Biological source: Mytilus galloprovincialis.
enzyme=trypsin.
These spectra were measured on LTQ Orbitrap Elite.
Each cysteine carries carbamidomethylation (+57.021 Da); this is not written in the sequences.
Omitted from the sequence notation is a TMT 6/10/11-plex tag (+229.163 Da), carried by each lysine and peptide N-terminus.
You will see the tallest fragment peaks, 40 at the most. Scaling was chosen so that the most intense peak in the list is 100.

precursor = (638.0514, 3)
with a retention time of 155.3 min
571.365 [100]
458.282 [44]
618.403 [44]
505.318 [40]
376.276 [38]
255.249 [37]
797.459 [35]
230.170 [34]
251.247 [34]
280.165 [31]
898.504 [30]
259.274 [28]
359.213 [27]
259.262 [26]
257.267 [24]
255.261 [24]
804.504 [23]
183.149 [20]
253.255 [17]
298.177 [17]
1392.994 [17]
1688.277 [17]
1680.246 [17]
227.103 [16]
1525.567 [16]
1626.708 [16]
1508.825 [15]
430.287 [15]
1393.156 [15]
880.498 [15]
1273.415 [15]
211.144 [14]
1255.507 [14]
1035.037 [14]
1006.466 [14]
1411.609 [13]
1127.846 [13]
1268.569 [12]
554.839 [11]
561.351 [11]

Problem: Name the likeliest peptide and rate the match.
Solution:
1. EVLPETPLSVIEK (prob. 99%)

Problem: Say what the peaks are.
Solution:
- internal-LP-CO, 183.149
- internal-LP, 211.144
- internal-PE, 227.103
- cleaved tag, 230.170
- internal-PLS-H2O, 280.165
- internal-PLS, 298.177
- b1, 359.213
- y1, 376.276
- a2, 430.287
- b2, 458.282
- y2, 505.318
- b3, 571.365
- y3, 618.403
- b5, 797.459
- y5, 804.504
- b6-H2O, 880.498
- b6, 898.504

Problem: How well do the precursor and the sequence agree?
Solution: m/z (calc) = 638.0518; error = -0.6 ppm.